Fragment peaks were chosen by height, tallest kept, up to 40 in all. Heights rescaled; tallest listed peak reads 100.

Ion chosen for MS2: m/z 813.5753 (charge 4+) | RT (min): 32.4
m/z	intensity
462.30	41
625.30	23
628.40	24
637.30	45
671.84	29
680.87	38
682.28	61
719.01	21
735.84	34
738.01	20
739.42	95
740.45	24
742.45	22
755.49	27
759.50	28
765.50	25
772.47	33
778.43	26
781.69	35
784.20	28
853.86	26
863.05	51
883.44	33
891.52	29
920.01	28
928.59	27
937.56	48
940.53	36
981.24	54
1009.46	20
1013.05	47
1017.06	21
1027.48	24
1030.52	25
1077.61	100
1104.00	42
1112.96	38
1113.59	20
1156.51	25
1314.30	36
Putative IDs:
1) GGSGGSHGGGS(fo)GFGGESGGSYGGGEEASGSGGGYGGGSGK | very low
2) GGSGGS(fo)HGGGSGFGGESGGSYGGGEEASGSGGGYGGGSGK | very low
3) GGS(fo)GGSHGGGSGFGGESGGSYGGGEEASGSGGGYGGGSGK | very low
Peaks accounted for, taking the likeliest candidate:
y6	462.30
y7	625.30
b16^2	637.30
b17^2	680.87
y8	682.28
y18^2	735.84
b19^2	738.01
y9	739.42
y9 M+1	740.45
b20-18^2	772.47
y10-18	778.43
b20^2	781.69
b21-18^2	853.86
b21^2	863.05
y11 or b12	883.44
b22^2	891.52
b23^2	920.01
y12	940.53
y13-18	1009.46
b25^2	1013.05
y13	1027.48
b13	1030.52
b26^2	1077.61
b27-18^2	1104.00
b27^2	1112.96
b28^2	1156.51
b33^2	1314.30

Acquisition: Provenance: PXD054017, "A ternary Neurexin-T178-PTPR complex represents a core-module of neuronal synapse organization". Species in the dataset: Mus musculus and Rattus norvegicus. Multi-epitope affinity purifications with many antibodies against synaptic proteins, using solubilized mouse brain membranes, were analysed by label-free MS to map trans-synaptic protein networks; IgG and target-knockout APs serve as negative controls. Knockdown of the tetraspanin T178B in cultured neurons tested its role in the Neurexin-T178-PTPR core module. Proteins were subjected to digestion with trypsin. Low-resolution MS/MS; allow 0.5 m/z on fragment masses.